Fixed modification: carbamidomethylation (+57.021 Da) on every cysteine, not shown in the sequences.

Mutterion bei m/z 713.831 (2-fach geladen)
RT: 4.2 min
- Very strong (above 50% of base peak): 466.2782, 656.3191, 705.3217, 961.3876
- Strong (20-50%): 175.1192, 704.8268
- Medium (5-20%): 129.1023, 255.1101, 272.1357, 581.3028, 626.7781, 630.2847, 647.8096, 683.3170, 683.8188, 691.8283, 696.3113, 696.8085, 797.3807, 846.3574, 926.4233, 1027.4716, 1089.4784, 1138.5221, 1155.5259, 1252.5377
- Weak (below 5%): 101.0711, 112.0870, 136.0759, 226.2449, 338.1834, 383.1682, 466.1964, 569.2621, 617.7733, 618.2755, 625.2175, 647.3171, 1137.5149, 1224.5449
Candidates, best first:
1. N[Deamidated]RQTESEDKYR: very high, 99%
PTMs: deamidation on N1
Molecular formula: C57H91N19O24
Monoisotopic mass: 1425.6484 Da
Matched intensity: 90%
Bonds covered: 9 of 10
Order taken from the database: S6-E7
Peaks accounted for: 101.0711 is imm. Q; 112.0870 is imm. R-NH3; 136.0759 is imm. Y; 175.1192 is y_1; 255.1101 is b_2-NH3; 272.1357 is b_2; 338.1834 is y_2; 383.1682 is b_3-NH3; 466.2782 is y_3; 569.2621 is y_9-H2O^2; 581.3028 is y_4; 617.7733 is b_10-H2O^2; 618.2755 is b_10-H2O^2+i; 626.7781 is b_10^2; 630.2847 is b_5; 647.3171 is y_10-H2O^2; 647.8096 is y_10-NH3^2; 656.3191 is y_10^2; 704.8268 is p-H2O^2; 705.3217 is p-NH3^2; 797.3807 is y_6; 846.3574 is b_7; 926.4233 is y_7; 961.3876 is b_8; 1027.4716 is y_8; 1089.4784 is b_9; 1137.5149 is y_9-H2O; 1138.5221 is y_9-H2O+i; 1155.5259 is y_9; 1224.5449 is a_10; 1252.5377 is b_10

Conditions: Digested with trypsin. Instrument of acquisition: Orbitrap Exploris 480.